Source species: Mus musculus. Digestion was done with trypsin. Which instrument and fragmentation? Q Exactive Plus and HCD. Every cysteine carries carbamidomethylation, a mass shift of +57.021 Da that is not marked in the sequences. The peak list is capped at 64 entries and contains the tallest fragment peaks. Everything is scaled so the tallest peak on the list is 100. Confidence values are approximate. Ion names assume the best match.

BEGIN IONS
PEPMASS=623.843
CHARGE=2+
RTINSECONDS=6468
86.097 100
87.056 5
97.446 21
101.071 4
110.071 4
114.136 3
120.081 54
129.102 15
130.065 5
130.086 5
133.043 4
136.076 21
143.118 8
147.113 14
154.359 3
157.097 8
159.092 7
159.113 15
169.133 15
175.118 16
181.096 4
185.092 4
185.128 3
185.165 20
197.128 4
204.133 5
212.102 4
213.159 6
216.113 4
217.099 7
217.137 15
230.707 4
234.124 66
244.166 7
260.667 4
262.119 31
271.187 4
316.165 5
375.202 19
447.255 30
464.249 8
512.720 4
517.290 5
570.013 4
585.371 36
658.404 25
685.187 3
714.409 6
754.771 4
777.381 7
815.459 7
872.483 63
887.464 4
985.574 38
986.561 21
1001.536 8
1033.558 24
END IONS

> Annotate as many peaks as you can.
immonium L/I at 86.10, a1 at 87.06, immonium F at 120.08, y1 at 175.12, a2 at 234.12, b2 at 262.12, b3 at 375.20, y5 at 585.37, y6 at 714.41, y7 at 815.46, y8 at 872.48, y9 at 985.57

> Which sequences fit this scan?
NFLGTEPIISR
Est. probability: 99%